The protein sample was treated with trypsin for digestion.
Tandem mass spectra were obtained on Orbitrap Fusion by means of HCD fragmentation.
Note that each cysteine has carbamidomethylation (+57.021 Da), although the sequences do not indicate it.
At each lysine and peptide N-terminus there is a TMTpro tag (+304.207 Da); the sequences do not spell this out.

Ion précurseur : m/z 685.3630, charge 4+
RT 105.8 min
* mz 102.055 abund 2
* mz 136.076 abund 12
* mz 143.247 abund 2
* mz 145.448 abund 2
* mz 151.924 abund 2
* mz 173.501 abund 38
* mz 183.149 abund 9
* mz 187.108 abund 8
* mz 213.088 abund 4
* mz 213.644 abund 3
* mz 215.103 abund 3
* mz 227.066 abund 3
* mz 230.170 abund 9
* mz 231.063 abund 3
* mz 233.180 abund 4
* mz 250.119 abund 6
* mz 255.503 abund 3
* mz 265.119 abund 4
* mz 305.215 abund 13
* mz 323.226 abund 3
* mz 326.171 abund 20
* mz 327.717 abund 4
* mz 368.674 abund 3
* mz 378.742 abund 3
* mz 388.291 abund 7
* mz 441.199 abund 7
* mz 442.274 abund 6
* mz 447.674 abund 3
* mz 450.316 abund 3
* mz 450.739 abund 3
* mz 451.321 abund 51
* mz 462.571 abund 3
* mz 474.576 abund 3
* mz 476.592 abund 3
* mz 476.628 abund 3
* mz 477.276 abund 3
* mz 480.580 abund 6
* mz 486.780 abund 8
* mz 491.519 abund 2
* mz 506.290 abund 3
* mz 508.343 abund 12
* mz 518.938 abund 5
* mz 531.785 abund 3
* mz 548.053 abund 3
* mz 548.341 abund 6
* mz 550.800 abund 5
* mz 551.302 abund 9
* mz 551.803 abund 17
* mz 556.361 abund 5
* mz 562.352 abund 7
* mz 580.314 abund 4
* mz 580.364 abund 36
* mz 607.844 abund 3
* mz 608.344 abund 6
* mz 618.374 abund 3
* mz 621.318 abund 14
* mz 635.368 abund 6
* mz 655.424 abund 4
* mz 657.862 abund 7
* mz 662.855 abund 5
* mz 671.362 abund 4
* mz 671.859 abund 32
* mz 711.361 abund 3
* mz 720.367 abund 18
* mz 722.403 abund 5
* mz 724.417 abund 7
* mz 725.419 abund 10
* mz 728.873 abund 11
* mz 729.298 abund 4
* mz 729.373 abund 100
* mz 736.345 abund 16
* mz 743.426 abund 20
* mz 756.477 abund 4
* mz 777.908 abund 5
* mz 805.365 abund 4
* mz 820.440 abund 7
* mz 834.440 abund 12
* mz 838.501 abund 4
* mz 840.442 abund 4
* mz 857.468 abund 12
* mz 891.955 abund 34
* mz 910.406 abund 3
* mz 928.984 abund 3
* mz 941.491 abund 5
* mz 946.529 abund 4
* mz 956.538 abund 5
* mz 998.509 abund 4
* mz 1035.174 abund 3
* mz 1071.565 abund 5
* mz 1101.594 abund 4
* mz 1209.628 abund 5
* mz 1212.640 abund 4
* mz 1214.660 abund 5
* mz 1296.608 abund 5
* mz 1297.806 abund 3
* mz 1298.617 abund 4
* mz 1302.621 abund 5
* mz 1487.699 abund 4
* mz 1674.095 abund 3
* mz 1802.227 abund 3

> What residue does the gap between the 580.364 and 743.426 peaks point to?
The residue matching the gap of 163.062 is tyrosine (Y), residue mass 163.063.

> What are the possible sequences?
GGSDDSSKDPIDVNYEK - confident, 99%

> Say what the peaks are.
102.055 [Imm-E]; 136.076 [Imm-Y]; 187.108 [DV-CO internal]; 213.088 [DP internal]; 215.103 [DV internal]; 231.063 [DD internal]; 305.215 [whole tag]; 326.171 [DPI internal]; 441.199 [DPID internal]; 451.321 [y1]; 506.290 [b3]; 548.341 [KD internal]; 562.352 [y2-H2O]; 580.364 [y2]; 621.318 [b4]; 635.368 [SKD internal]; 662.855 [b8-H2O++]; 671.859 [b8++]; 720.367 [b9-H2O++]; 722.403 [DSSK internal]; 725.419 [y3-H2O]; 729.373 [b9++]; 736.345 [b5]; 743.426 [y3]; 805.365 [b6-H2O]; 834.440 [b11++]; 840.442 [y4-NH3]; 857.468 [y4]; 891.955 [b12++]; 910.406 [b7]; 941.491 [b13++]; 956.538 [y5]; 998.509 [b14++]; 1071.565 [y6]

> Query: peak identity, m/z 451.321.
m/z 451.321 is due to y1, that is, the last residue (K), charge 1+.